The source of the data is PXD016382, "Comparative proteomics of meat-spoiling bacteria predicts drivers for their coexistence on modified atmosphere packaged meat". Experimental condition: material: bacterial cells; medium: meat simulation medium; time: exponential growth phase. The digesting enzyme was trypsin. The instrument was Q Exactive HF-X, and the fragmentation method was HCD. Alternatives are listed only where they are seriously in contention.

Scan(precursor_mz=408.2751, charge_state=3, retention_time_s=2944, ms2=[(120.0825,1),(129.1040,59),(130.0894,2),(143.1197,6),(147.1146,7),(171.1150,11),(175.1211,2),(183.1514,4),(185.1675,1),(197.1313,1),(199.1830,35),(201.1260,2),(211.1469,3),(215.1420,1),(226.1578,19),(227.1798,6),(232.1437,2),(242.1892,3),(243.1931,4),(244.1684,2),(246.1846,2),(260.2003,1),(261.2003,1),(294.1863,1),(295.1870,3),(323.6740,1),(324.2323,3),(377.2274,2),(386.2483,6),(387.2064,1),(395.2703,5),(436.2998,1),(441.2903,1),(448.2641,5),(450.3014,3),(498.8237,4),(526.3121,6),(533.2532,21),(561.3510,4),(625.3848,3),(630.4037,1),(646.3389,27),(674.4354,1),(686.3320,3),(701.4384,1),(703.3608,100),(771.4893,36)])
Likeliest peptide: IIPKPIIAMVK
Probability: 0.99
Lower-ranked matches: nothing close
Modifications: none
Calculated monoisotopic mass: 1221.7883 Da
Mass error: +12.4 ppm
Share of listed intensity explained: 46%
Bonds covered: 9 of 10
Precursor neutral mass: 1221.803 Da
Order not shown by the fragments: none
Marked peaks: y1-H2O (129.1040) | y7 (771.4893) | a2 (199.1830) | y1 (147.1146) | b2 (227.1798) | y7 2+ (386.2483) | internal PIIAM (526.3121) | internal PIIA (395.2703) | y4 (448.2641) | y5 (561.3510) | y9 2+ (498.8237) | internal PIIAMV (625.3848) | b3 (324.2323) | y8 2+ (450.3014) | y2 (246.1846) | y3 (377.2274) | y1-NH3 (130.0894) | y6 (674.4354) | internal IPKP (436.2998)